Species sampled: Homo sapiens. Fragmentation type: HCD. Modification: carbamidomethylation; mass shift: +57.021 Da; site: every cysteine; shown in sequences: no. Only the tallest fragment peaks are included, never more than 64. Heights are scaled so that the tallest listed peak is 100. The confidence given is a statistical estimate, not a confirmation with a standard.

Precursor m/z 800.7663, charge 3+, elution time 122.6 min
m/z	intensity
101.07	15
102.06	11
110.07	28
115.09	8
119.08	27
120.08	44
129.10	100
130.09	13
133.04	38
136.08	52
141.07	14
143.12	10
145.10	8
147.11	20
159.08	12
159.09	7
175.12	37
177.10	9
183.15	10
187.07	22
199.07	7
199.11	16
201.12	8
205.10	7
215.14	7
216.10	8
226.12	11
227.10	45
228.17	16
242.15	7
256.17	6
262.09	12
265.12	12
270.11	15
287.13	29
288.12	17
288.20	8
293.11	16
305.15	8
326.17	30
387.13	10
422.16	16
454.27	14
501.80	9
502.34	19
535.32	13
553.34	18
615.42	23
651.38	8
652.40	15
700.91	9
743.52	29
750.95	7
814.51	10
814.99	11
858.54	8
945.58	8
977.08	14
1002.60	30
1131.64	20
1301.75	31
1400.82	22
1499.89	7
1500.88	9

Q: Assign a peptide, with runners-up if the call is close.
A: ADTCPEVKVVGLEGSDKLTILR [almost certain]

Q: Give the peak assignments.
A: y1 175.12; y2 288.20; y4 502.34; y5 615.42; y6 743.52; y7 858.54; y8 945.58; y9 1002.60; y9^2 501.80; y10 1131.64; y12 1301.75; y12^2 651.38; y13 1400.82; y13^2 700.91; y14 1499.89; y18^2 977.08; b2 187.07; b3 288.12; b3-H2O 270.11; a2 159.08; internal VVG 256.17; internal PEV 326.17; internal CPE 387.13; internal PEVK 454.27; internal PEVKV 553.34; imm. E 102.06; imm. C(cam) 133.04

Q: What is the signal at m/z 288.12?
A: The ion observed at m/z 288.12 is b3. It represents the first 3 residues (ADT), charge 1+.

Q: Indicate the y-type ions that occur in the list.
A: y1, y2, y4, y5, y6, y7, y8, y9, y10, y12, y13, y14 and y18.